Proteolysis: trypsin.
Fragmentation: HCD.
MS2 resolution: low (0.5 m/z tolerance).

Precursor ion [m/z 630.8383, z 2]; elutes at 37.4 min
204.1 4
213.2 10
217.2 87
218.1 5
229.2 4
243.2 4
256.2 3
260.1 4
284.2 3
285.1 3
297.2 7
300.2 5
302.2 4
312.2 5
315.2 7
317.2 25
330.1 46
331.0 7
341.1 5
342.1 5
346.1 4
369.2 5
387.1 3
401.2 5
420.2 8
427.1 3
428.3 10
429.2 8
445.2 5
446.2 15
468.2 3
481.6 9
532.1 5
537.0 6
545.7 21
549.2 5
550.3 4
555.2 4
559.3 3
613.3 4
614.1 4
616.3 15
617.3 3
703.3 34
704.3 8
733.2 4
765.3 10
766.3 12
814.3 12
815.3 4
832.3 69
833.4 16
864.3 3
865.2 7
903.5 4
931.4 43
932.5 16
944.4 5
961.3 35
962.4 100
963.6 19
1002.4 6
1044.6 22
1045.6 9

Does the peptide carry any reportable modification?
No, nothing to report.

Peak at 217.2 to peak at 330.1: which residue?
Measured gap 112.9 versus residue mass 113.1: a match to leucine or isoleucine (L/I).

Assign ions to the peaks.
260.1 -> y2 +LK | 317.2 -> y3 +G | 446.2 -> y4 +E | 559.3 -> y5 +I | 616.3 -> y6 +G | 703.3 -> y7 +S | 832.3 -> y8 +E | 931.4 -> y9 +V | 1044.6 -> y10 +L | 217.2 -> b2 +SE | 330.1 -> b3 +L | 944.4 -> b9 | 243.2 -> y2-NH3 | 428.3 -> y4-H2O | 814.3 -> y8-H2O | 312.2 -> b3-H2O | 302.2 -> a3 | 401.2 -> a4 | 704.3 -> y7 isotope | 833.4 -> y8 isotope | 932.5 -> y9 isotope | 1045.6 -> y10 isotope

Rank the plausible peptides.
SELVESGIEGLK
Confidence in the match: high, 99%

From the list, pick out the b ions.
b2, b3 and b9.

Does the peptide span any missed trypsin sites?
The peptide contains none.

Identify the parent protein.
Uncharacterized protein YbcI (ybcI, O34380), residues 70 to 81.